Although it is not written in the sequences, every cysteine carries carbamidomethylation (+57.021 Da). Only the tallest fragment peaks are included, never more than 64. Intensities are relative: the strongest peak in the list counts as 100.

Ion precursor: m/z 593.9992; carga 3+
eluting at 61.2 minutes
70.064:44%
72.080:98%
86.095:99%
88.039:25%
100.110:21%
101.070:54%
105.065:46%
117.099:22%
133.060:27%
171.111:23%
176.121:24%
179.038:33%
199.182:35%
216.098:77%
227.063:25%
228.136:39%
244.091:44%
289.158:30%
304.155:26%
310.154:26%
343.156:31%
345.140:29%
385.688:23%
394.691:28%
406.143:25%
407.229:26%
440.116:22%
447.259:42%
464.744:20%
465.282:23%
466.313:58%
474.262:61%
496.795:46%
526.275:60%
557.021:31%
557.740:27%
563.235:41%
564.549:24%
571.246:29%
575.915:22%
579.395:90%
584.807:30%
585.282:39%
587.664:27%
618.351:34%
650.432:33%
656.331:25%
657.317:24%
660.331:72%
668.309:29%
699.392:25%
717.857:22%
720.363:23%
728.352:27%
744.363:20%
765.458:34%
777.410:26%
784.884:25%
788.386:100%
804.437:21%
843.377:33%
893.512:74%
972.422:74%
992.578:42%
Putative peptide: RVPLLADQVQGEDALR - high, 99%
Mods: none | Monoisotopic mass: 1778.9639 Da | Share of listed intensity explained: 42% | Bond coverage: 8 of 15 | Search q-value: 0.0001 | Protein: Arsenic ABC transporter ATPase (arsA, I3R2E6) | Neutral mass: 1778.976 Da | Residues whose order the peaks leave open: R1-L4, G11-E12, D13-R16
Peak assignments: 70.064: imm(P), 72.080: imm(V), 86.095: imm(L/I), 88.039: imm(D), 101.070: imm(Q), 385.688: y7-H2O²⁺, 394.691: y7²⁺, 447.259: b8²⁺, 466.313: b4, 474.262: y4, 496.795: b9²⁺, 579.395: b5, 650.432: b6, 660.331: y6, 765.458: b7, 788.386: y7, 893.512: b8, 992.578: b9
Another precursor seems to contribute: SQEDAMGFFR, 2+, precursor 594.26. Ions: 216.098: b2, 345.140: b3, 526.275: y4, 657.317: y5, 728.352: y6, 843.377: y7, 972.422: y8

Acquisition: Sample: Haloferax mediterranei ATCC 33500. Experimental condition: strain: R-4 (ATCC 33500); material: membrane fraction (detergent micelles); genotype: wild type; treatment: anaerobic with 50 mM nitrate (denitrifying); time: 6 days anaerobic incubation; medium: 20% salt water with 0.5% yeast extract; extract: Triton X-100 solubilised membrane proteins; method: reversed-phase peptide LC, positive ESI QTOF, Auto MS/MS. Proteins were digested with trypsin. The method of fragmentation was CID.